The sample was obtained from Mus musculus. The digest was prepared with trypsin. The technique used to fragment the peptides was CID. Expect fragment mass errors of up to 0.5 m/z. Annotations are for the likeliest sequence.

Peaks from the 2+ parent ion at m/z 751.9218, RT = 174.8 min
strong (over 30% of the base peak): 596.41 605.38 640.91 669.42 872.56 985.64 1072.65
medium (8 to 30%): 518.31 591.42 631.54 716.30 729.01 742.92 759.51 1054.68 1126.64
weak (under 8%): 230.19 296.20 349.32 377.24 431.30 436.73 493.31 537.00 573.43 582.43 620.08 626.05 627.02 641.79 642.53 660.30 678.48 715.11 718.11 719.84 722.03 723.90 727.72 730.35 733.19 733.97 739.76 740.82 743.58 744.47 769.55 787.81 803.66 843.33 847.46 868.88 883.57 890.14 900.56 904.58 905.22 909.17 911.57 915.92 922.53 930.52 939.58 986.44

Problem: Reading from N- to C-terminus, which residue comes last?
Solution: F, phenylalanine.

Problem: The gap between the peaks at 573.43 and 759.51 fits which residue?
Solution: The gap comes to 186.08. The residue that fits is tryptophan (W), residue mass 186.08.

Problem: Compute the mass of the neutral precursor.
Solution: From (m/z − 1.00728) × 2 we get 1501.829 Da.

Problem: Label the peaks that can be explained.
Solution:
y(4) 431.30
y(5) +S 518.31
y(6) +I 631.54
y(7) +I 744.47
y(8) +W 930.52
y(10) +PV 1126.64
b(1) +[TMT6plex]-F 377.24
b(3) +PV 573.43
b(4) +W 759.51
b(5) +I 872.56
b(6) +I 985.64
b(7) +S 1072.65
b(8)^2 +H 605.38
b(9)^2 +A 640.91
b(10)^2 +G 669.42
b(7)-H2O 1054.68
a(1) 349.32
precursor-H2O^2 742.92
b(6) M+1 986.44

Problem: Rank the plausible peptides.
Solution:
  [TMT6plex]-FPVWIISHAGF: 99%

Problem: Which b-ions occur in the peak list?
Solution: b1, b3, b4, b5, b6, b7, b8, b9 and b10.